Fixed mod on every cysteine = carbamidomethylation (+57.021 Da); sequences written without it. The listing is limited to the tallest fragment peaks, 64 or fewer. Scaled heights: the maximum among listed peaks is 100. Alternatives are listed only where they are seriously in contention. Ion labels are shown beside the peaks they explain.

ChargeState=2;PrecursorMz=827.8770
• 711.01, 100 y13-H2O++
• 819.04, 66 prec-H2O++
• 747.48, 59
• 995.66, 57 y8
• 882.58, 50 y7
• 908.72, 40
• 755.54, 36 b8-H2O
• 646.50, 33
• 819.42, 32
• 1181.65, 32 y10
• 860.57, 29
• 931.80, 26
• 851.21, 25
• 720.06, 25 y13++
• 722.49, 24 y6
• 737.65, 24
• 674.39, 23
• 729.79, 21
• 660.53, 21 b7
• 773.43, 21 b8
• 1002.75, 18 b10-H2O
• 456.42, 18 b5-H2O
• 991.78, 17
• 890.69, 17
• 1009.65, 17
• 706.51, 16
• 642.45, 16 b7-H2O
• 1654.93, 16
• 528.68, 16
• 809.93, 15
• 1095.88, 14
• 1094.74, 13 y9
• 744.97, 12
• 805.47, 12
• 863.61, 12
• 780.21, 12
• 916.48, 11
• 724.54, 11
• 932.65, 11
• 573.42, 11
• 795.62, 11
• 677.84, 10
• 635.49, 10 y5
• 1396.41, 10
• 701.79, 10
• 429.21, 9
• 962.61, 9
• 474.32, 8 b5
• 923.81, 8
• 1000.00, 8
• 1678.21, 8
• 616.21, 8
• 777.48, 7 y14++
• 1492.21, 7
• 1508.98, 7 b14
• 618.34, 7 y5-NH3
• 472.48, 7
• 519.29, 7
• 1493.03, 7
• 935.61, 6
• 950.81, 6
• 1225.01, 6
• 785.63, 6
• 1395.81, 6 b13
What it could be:
- TDSGLSVICSDMELK, probability 0.99
Modifications: only the fixed ones | Elemental formula: C67H115N17O27S2 | Precursor mass error: -11.8 ppm | Bonds covered: 10 of 14 | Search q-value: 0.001 | Organism: Desulfonema limicola | Observed mass: 1653.739 Da | Order not fixed by the main ion series: S3-L5, D11-E13

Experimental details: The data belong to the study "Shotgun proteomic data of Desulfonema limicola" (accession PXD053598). Species of origin: Desulfonema limicola str. Jadebusen. Digested with trypsin. Instrument | Bruker Daltonics amaZon series. The fragment scans are low resolution (about ±0.5 m/z).